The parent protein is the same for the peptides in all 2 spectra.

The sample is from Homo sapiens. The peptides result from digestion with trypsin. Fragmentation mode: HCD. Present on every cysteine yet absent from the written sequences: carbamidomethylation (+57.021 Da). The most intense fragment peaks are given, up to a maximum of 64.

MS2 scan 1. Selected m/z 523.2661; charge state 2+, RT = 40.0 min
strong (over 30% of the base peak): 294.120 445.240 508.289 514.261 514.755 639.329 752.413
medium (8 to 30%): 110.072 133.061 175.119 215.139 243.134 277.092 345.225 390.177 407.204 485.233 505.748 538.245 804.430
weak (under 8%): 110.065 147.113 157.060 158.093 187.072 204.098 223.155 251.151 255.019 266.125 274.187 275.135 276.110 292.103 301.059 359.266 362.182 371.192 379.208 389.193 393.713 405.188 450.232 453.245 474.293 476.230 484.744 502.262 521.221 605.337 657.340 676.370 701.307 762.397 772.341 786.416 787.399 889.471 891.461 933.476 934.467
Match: (+42.01)-NHLMYAVR
P(correct): 0.99
Could also be: none found
Identified fragments:
mz,ion
110.072,imm(H)
157.060,b1
158.093,y1-NH3
175.119,y1
223.155,internal HL-CO
251.151,internal HL
266.125,a2
274.187,y2
276.110,b2-H2O
277.092,b2-NH3
294.120,b2
345.225,y3
379.208,a3
389.193,b3-H2O
390.177,b3-NH3
407.204,b3
445.240,y7²⁺
508.289,y4
514.261,p-H2O²⁺
514.755,p-NH3²⁺
521.221,b4-NH3
538.245,b4
639.329,y5
701.307,b5
752.413,y6
772.341,b6
889.471,y7
Probably co-isolated: IEQAMDLVK [z=2] - y1 147.113, b2 243.134, y3 359.266, b3 371.192, y4 474.293, y5 605.337, y6 676.370, y7 804.430, y8 933.476

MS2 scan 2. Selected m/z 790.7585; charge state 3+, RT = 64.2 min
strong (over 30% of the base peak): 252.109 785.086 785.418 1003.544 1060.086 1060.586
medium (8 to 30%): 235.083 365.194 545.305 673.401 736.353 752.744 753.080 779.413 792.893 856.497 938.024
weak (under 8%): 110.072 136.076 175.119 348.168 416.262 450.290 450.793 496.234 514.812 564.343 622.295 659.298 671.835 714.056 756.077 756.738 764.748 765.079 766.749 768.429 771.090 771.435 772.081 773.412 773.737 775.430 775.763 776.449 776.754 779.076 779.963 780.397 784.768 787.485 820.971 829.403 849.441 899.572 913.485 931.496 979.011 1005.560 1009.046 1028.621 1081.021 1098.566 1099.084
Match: NHLMYAVREEVEILKEQIR
P(correct): 0.99
Could also be: none found
Identified fragments:
mz,ion
110.072,imm(H)
136.076,imm(Y)
175.119,y1
235.083,b2-NH3
252.109,b2
348.168,b3-NH3
365.194,b3
416.262,y3
450.290,y7²⁺
450.793,y7²⁺+i
496.234,b4
514.812,y8²⁺
545.305,y4
564.343,y9²⁺
622.295,b10²⁺
659.298,b5
671.835,b11²⁺
673.401,y5
736.353,b12²⁺
752.744,y18³⁺
753.080,y18³⁺+i
771.435,y12²⁺
785.086,p-NH3³⁺
785.418,p-NH3³⁺+i
792.893,b13²⁺
820.971,y13²⁺
829.403,b7
849.441,b14²⁺
856.497,y14²⁺
899.572,y7
913.485,b15²⁺
938.024,y15²⁺
1003.544,y16²⁺
1028.621,y8
1060.086,y17²⁺
1060.586,y17²⁺+i
1098.566,b18²⁺

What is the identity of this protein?
TSC22 domain family protein 3 (TSC22D3, Q99576).

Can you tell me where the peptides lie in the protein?
NHLMYAVR (63-70), NHLMYAVREEVEILKEQIR (63-81).

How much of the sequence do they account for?
The protein has 134 residues and they cover 19 of them (14%).